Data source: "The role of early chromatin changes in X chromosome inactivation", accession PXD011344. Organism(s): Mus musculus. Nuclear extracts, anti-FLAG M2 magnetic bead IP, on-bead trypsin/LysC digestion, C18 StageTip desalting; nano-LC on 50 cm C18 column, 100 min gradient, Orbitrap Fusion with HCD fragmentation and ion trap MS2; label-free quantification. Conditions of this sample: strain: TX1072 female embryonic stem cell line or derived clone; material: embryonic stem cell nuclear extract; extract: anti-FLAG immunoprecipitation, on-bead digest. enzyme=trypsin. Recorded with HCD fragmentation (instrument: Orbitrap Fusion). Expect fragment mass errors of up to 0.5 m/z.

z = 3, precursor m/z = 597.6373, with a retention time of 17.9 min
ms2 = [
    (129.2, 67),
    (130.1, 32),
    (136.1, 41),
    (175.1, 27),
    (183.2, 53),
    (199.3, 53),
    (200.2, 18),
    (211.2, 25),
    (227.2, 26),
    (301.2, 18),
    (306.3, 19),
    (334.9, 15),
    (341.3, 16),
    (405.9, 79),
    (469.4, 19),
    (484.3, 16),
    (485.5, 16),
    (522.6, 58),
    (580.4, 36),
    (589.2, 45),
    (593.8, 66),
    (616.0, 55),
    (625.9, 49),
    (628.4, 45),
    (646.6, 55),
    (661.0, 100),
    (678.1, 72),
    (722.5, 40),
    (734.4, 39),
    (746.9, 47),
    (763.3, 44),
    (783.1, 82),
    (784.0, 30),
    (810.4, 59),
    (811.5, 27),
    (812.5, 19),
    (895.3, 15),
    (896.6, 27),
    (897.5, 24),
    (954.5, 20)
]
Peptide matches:
- LIPITGGNAGSPEDQHGK, probability 0.90
Mods: none; Monoisotopic mass: 1789.8959 Da; Mass error: -3.2 ppm; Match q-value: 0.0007; Protein: Protein TASOR (Tasor, Q69ZR9); Protein positions: 911-928; Order taken from the database: T5-A9, G10-S11, P12-D14, H16-K18
Fragment matches: 129.2: y1-H2O | 199.3: a2 | 227.2: b2 | 306.3: b3-H2O | 341.3: y3 | 405.9: y7 2+ | 469.4: y4 | 522.6: y16 3+ | 678.1: y14 2+ | 734.4: y15 2+ | 783.1: y16 2+ | 810.4: y7 | 811.5: y7 iso1 | 954.5: y9